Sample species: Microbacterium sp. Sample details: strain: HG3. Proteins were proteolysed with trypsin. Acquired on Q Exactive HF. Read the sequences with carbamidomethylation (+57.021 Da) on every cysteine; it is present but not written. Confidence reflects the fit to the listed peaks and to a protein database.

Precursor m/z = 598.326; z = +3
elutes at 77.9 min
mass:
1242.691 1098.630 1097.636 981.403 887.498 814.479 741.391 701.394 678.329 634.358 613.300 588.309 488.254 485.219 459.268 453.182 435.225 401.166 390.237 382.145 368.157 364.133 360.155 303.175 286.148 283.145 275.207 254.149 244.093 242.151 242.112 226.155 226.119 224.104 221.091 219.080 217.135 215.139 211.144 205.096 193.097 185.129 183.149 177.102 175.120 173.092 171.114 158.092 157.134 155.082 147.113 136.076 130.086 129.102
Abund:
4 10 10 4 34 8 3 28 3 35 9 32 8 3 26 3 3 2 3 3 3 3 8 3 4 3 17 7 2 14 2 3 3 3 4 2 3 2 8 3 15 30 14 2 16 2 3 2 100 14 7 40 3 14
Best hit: AIGYFGSPLPGVPFDKK
ID confidence: 99%
PTMs: none
Share of listed intensity explained: 71%
Bond coverage: 8 of 16
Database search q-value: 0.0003
Measured neutral mass: 1791.956 Da
Matched peaks: y(1)-H2O (129.102), y(1)-NH3 (130.086), imm Y (136.076), y(1) (147.113), internal PG (155.082), a(2) (157.134), internal IG (171.114), internal FG-CO (177.102), internal PL-CO (183.149), b(2) (185.129), internal GY-CO (193.097), internal FG (205.096), internal PL (211.144), internal GY (221.091), internal GSP-H2O (224.104), internal GSP (242.112), b(3) (242.151), internal PGV (254.149), y(2) (275.207), internal PFD (360.155), y(3) (390.237), internal PFDK (488.254), internal PGVPFD (613.300), y(5) (634.358), b(7)-H2O (678.329), y(8) (887.498), y(10) (1097.636), y(10) 13C (1098.630)
Probably mixed in: MSYALGDDQLLEGVQR, 3+, precursor 598.96. Ions: y(1) (175.120), b(2) (219.080), y(2) (303.175), b(3) (382.145), b(4) (453.182), y(4) (459.268), y(5) (588.309), y(6) (701.394), y(7) (814.479), b(9) (981.403)